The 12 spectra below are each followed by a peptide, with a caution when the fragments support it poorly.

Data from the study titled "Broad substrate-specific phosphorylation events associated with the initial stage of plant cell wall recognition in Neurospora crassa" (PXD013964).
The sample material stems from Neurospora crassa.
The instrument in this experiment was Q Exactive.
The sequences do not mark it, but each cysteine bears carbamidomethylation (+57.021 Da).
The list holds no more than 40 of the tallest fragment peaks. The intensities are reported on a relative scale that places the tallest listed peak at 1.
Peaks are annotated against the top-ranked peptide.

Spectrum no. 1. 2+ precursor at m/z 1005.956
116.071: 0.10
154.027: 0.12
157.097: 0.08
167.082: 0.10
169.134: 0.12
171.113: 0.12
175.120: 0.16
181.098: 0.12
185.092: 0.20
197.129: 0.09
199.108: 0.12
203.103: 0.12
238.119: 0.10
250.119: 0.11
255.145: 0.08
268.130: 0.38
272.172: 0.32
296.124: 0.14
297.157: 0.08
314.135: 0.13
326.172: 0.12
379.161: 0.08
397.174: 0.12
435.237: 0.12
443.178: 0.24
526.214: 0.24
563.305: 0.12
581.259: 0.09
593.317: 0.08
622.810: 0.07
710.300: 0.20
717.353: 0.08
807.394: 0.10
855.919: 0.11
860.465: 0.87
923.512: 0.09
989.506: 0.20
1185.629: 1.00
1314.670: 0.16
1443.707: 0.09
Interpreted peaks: 175.12 [y1], 272.17 [y2], 435.24 [y3], 860.47 [y7], 989.51 [y8], 1185.63 [y10], 593.32 [y10^2], 1314.67 [y11], 1443.71 [y12], 203.10 [b2], 255.15 [y2-NH3], 855.92 [y15-H3PO4^2], 185.09 [b2-H2O], 169.13 [int(PV-CO)], 171.11 [int(PT-CO)], 181.10 [int(PT-H2O)], 197.13 [int(PV)], 199.11 [int(PT)], 296.12 [int(PSE-H2O)], 314.14 [int(PSE)], 326.17 [int(EPV)], 443.18 [int(PSEE)]
Putative IDs: {"TTT[+79.9663]PSEEPVEPTVQYPR": "80%", "TTTPS[+79.9663]EEPVEPTVQYPR": "15%"}

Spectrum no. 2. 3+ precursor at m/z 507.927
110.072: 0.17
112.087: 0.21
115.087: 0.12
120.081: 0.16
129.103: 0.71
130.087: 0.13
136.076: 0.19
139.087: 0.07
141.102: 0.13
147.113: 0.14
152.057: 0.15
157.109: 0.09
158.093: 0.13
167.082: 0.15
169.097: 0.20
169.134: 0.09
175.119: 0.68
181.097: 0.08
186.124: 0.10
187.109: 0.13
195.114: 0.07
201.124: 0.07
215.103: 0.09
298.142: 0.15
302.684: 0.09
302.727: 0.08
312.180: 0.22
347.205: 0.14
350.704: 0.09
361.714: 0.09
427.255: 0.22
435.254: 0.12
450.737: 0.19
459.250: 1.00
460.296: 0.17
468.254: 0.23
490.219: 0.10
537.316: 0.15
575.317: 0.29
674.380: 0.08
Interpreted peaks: none
Putative IDs: unidentified

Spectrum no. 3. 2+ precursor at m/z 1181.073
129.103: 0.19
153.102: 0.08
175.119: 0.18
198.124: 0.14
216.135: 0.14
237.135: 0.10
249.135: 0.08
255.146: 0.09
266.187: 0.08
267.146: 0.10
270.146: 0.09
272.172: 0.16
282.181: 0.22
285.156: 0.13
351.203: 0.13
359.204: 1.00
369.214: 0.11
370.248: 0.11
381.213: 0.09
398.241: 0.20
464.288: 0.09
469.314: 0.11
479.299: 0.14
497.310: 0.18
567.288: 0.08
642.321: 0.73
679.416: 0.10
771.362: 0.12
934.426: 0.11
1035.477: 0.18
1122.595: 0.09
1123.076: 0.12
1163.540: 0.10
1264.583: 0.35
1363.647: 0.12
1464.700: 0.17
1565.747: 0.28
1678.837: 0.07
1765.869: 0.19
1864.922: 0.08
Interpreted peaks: none
Putative IDs: unknown

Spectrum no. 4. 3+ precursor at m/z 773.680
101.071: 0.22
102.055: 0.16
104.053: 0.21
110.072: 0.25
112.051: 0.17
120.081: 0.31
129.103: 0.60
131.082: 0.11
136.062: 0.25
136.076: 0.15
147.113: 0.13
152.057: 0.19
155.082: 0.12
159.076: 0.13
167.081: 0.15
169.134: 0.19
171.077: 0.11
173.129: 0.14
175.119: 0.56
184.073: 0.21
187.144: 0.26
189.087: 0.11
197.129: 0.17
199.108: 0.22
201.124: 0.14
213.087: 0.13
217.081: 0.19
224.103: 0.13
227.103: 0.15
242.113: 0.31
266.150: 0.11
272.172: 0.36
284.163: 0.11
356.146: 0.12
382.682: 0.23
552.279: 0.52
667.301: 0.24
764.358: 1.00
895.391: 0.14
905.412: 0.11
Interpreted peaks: none
Putative IDs: not identified

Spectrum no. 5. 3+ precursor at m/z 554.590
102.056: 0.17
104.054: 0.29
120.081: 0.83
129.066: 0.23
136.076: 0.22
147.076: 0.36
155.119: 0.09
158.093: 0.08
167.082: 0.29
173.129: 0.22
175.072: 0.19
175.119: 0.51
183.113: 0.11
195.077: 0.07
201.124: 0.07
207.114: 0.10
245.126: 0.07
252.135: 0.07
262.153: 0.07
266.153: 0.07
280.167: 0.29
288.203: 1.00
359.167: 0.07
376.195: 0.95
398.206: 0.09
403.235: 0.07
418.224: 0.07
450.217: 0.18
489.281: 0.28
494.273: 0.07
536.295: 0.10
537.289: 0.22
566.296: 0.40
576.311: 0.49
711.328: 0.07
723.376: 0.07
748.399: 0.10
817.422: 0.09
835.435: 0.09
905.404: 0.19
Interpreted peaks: 175.12 [y1], 262.15 [y2], 376.20 [y4], 489.28 [y5], 576.31 [y6], 723.38 [y7], 201.12 [b2], 158.09 [y1-NH3], 245.13 [y2-NH3], 359.17 [y4-NH3], 183.11 [b2-H2O], 566.30 [b6-H3PO4], 173.13 [a2], 120.08 [imm. F]
Putative IDs: {"VTT[+79.9663]PQGSTSFSIGGSR": "45%", "VTTPQGS[+79.9663]TSFSIGGSR": "20%", "VTTPQGST[+79.9663]SFSIGGSR": "15%", "VTTPQGSTS[+79.9663]FSIGGSR": "15%"}

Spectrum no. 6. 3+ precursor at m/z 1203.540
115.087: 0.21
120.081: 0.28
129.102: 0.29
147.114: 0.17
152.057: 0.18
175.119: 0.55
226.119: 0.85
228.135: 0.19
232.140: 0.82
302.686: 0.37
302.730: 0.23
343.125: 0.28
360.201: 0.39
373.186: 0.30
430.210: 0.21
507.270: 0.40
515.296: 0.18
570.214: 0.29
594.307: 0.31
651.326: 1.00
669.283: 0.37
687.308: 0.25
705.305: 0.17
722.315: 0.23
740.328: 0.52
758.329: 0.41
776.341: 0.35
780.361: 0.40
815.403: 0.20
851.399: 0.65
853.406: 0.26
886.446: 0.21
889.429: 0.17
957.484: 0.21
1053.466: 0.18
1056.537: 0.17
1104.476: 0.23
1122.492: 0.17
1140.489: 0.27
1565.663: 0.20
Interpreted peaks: none
Putative IDs: unknown

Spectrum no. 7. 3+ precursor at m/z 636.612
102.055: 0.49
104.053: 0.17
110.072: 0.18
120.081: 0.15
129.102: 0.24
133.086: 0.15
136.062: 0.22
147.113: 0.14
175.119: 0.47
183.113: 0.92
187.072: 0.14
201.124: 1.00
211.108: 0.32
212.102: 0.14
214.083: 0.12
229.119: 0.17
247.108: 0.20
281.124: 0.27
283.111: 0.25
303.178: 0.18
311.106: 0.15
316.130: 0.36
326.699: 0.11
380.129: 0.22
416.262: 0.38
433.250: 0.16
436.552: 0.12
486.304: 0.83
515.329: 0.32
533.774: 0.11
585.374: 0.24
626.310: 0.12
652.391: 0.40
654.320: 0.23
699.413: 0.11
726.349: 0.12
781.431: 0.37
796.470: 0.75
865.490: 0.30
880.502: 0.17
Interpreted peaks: none
Putative IDs: unassigned

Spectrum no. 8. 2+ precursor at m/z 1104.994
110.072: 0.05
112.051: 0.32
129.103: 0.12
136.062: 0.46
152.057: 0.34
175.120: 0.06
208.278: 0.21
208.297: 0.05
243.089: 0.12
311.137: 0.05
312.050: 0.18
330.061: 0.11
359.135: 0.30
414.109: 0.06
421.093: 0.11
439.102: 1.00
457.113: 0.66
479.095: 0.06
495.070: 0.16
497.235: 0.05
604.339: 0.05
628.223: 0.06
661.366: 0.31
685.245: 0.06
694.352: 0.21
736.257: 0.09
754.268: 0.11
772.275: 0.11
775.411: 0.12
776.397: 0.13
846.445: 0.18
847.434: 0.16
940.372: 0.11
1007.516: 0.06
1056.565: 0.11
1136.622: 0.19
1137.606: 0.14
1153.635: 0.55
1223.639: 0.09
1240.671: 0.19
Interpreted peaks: none
Putative IDs: no confident match

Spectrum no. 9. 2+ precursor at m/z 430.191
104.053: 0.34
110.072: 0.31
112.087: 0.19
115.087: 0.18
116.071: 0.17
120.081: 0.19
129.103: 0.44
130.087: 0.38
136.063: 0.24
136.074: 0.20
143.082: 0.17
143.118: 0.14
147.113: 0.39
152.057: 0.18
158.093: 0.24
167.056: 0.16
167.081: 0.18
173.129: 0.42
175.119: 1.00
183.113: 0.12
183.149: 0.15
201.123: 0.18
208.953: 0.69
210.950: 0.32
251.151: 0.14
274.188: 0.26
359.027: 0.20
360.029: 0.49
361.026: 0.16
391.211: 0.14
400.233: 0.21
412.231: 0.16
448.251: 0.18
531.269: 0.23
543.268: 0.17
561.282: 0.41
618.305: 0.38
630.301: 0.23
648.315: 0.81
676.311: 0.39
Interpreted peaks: 175.12 [y1], 274.19 [y2], 201.12 [b2], 158.09 [y1-NH3], 561.28 [y5-H3PO4], 648.32 [y6-H3PO4], 183.11 [b2-H2O], 173.13 [a2], 104.05 [imm. M], 112.09 [imm. R-NH3]
Putative IDs: {"LSMS[+79.9663]SVR": "40%", "LS[+79.9663]MSSVR": "40%", "LSMSS[+79.9663]VR": "20%"}

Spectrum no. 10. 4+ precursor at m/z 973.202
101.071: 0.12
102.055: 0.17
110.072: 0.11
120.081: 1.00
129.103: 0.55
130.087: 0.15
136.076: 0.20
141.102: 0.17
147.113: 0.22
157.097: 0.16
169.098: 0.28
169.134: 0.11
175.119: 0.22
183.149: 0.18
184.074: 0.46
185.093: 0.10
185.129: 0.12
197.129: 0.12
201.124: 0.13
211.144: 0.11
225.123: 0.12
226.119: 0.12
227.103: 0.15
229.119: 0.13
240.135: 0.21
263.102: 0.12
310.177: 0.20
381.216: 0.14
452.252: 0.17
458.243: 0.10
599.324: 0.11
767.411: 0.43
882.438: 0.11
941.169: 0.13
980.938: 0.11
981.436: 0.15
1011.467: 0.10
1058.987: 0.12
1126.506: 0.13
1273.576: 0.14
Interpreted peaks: none
Putative IDs: no confident match

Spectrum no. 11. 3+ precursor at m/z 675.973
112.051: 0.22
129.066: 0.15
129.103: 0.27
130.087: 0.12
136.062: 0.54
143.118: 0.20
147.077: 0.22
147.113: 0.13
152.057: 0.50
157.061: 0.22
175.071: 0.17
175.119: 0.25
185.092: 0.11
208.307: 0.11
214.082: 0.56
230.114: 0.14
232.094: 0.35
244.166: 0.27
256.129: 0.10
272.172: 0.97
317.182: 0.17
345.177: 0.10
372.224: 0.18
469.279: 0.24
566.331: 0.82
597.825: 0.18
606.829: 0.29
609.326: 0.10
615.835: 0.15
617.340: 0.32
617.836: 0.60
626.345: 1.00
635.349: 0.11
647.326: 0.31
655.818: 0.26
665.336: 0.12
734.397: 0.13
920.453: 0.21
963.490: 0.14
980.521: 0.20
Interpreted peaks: none
Putative IDs: no peptide assigned

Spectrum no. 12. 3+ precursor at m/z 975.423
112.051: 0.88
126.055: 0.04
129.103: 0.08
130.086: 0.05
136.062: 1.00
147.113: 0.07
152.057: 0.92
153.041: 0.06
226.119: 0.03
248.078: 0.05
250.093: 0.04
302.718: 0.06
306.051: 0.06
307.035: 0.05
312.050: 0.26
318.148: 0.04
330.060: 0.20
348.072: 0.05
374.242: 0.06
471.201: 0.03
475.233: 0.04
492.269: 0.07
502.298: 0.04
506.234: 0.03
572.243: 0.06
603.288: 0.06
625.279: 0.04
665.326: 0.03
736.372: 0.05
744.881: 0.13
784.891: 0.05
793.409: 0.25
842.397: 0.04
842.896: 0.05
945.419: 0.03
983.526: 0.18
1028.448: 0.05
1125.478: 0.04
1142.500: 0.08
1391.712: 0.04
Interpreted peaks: none
Putative IDs: none found